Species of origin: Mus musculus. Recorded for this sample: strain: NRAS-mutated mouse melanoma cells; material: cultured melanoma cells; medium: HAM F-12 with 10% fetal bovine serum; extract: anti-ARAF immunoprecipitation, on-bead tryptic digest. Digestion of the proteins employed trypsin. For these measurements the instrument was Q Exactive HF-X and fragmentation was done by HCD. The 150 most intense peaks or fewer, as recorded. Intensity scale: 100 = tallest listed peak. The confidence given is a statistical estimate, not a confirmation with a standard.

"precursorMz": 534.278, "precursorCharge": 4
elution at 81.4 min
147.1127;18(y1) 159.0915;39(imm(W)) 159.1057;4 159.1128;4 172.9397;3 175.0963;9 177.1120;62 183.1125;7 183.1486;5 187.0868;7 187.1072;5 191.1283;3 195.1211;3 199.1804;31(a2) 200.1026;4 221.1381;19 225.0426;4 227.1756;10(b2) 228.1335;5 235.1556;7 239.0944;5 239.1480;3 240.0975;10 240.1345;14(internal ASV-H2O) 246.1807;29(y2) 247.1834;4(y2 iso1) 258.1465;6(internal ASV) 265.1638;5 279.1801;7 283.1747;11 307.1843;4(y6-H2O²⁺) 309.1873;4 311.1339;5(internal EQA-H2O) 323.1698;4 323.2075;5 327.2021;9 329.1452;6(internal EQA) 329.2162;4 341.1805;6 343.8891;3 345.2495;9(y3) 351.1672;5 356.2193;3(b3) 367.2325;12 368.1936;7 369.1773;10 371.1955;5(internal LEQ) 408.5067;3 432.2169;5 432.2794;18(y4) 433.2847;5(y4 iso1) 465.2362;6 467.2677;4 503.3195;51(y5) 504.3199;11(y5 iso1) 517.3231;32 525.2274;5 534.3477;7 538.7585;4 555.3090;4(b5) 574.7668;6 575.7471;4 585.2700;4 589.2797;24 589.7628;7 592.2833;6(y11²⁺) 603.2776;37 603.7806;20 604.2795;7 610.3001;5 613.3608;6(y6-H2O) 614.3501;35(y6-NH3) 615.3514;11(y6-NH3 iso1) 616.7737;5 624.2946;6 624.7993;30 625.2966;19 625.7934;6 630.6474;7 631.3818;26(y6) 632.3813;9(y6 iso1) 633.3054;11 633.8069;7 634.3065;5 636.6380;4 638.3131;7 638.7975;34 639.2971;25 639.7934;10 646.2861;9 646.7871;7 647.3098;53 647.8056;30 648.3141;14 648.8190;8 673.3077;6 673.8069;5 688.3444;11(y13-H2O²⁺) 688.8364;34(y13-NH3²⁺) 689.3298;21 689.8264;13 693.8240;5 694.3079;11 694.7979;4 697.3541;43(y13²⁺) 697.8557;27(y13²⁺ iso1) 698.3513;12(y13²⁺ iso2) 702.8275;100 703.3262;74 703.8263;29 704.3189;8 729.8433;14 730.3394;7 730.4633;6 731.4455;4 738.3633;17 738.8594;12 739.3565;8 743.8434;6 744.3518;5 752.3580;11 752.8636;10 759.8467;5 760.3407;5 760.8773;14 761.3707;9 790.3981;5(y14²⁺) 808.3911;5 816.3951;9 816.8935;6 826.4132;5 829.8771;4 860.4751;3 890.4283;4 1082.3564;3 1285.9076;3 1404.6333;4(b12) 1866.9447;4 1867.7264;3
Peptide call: LLEQAWPLSEAQVQASVVK with a calcium ion in place of two protons (+37.947 Da); the site is not settled [probable]
Protein's organism: Mus musculus
Measured neutral mass: 2133.083 Da